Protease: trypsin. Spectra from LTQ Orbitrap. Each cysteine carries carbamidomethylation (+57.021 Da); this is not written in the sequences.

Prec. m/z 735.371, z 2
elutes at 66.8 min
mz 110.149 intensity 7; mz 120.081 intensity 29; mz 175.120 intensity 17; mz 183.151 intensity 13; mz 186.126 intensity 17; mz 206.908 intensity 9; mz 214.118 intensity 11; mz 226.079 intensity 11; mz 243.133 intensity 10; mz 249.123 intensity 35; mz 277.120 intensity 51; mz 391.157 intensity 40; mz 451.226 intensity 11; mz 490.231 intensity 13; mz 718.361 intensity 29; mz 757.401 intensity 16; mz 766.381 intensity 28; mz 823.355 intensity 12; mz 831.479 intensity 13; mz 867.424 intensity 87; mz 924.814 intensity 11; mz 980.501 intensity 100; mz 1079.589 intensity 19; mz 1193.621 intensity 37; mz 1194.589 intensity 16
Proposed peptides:
  FENVITSVEFER: 99%
Bonds covered: 7 of 11 | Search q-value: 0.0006 | Order not fixed by the main ion series: F1-E2, S7-E9, F10-E11
Labelled peaks: 175.120 -> y1, 451.226 -> y3, 766.381 -> y6, 867.424 -> y7, 980.501 -> y8, 1079.589 -> y9, 1193.621 -> y10, 277.120 -> b2, 391.157 -> b3, 490.231 -> b4, 249.123 -> a2, 186.126 -> int NV-CO, 214.118 -> int NV, 120.081 -> immonium F